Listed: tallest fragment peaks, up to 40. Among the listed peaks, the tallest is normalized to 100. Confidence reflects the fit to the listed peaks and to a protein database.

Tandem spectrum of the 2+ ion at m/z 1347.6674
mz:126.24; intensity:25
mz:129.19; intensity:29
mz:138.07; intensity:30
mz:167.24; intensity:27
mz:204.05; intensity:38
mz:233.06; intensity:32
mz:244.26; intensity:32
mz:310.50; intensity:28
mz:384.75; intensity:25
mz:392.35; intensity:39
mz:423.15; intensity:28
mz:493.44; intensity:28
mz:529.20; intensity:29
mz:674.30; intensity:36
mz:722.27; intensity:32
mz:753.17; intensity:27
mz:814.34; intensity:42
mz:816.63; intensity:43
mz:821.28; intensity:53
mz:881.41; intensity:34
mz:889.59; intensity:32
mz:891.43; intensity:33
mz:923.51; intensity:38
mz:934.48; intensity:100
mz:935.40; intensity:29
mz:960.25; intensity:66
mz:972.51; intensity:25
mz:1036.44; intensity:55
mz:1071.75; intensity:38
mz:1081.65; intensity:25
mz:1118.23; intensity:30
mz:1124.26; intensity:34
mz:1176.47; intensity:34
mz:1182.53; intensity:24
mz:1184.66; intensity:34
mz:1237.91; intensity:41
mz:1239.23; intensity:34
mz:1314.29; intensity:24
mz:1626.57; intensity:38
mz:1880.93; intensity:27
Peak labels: y3 +LYK (423.15) | y6 +PYM (814.34) | y8 +GT (972.51) | b7 (821.28) | b8 +I (934.48) | b10 +IE (1176.47) | b17 (1880.93) | y1-H2O (129.19) | a6 (722.27) | y15++ or b16-H2O++ (881.41) | b8 isotope (935.40)
Likeliest peptide: AQQVWHAIIESQTETGTPYMLYK (high, 90%)
Modifications: none
Theoretical neutral mass: 2693.3159 Da
Mass error: +1.6 ppm
Intensity explained: 31%

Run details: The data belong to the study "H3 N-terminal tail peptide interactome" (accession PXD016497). The sample derives from Xenopus laevis. The sample: material: egg extract; extract: biotinylated H3.3 N-terminal tail peptide pull-down, streptavidin beads. Proteolysis: trypsin. Setup: Orbitrap Fusion, HCD. Low-resolution MS/MS; allow 0.5 m/z on fragment masses.